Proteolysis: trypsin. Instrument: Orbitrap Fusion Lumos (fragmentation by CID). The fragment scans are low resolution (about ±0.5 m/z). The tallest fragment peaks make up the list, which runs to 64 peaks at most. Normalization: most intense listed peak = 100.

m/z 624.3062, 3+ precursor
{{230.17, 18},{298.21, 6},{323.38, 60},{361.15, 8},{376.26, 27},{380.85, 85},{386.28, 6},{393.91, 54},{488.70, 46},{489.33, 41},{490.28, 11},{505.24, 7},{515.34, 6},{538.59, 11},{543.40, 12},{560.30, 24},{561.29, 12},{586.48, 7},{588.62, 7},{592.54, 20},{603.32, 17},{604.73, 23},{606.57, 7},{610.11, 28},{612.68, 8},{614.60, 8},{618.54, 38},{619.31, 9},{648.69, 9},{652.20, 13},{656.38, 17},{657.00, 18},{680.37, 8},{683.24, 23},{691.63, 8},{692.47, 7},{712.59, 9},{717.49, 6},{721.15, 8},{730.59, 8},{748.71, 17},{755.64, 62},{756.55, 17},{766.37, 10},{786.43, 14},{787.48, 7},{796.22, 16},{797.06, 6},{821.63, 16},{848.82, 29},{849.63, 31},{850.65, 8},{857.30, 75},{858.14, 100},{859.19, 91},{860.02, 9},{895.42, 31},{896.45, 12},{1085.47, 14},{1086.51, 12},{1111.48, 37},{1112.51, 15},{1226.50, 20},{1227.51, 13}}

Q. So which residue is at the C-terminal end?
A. Lysine, K.

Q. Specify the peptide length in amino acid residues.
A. The peptide has 14 residues.

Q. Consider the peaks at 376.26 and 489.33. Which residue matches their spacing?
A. Observed 113.07, residue mass 113.08, matched to leucine or isoleucine (L/I).

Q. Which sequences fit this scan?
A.
  (ac)-MEQEPQNGEPAEIK(tmt) - 0.99

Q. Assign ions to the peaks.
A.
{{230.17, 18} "unknown",{298.21, 6} "unknown",{323.38, 60} "unknown",{361.15, 8} "unknown",{376.26, 27} "y(1)",{380.85, 85} "unknown",{386.28, 6} "unknown",{393.91, 54} "y(5) 2+",{488.70, 46} "unknown",{489.33, 41} "y(2)",{490.28, 11} "y(2) 13C",{505.24, 7} "unknown",{515.34, 6} "unknown",{538.59, 11} "unknown",{543.40, 12} "b(9) 2+",{560.30, 24} "b(4)",{561.29, 12} "unknown",{586.48, 7} "unknown",{588.62, 7} "unknown",{592.54, 20} "unknown",{603.32, 17} "unknown",{604.73, 23} "unknown",{606.57, 7} "unknown",{610.11, 28} "unknown",{612.68, 8} "unknown",{614.60, 8} "unknown",{618.54, 38} "unknown",{619.31, 9} "unknown",{648.69, 9} "unknown",{652.20, 13} "unknown",{656.38, 17} "y(10) 2+",{657.00, 18} "unknown",{680.37, 8} "unknown",{683.24, 23} "unknown",{691.63, 8} "b(12) 2+",{692.47, 7} "unknown",{712.59, 9} "unknown",{717.49, 6} "unknown",{721.15, 8} "y(11) 2+",{730.59, 8} "unknown",{748.71, 17} "b(13) 2+",{755.64, 62} "unknown",{756.55, 17} "unknown",{766.37, 10} "unknown",{786.43, 14} "y(5)",{787.48, 7} "y(5) 13C",{796.22, 16} "unknown",{797.06, 6} "unknown",{821.63, 16} "unknown",{848.82, 29} "unknown",{849.63, 31} "y(13) 2+",{850.65, 8} "unknown",{857.30, 75} "unknown",{858.14, 100} "unknown",{859.19, 91} "unknown",{860.02, 9} "unknown",{895.42, 31} "unknown",{896.45, 12} "unknown",{1085.47, 14} "b(9)",{1086.51, 12} "unknown",{1111.48, 37} "unknown",{1112.51, 15} "unknown",{1226.50, 20} "unknown",{1227.51, 13} "unknown"}

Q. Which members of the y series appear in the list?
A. y1, y2, y5, y10, y11 and y13.

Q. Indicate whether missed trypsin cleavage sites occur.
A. Missed cleavages: none.

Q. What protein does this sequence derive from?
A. Spartin (SPART, Q8N0X7), residues 1 to 14.

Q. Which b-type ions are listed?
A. b4, b9, b12 and b13.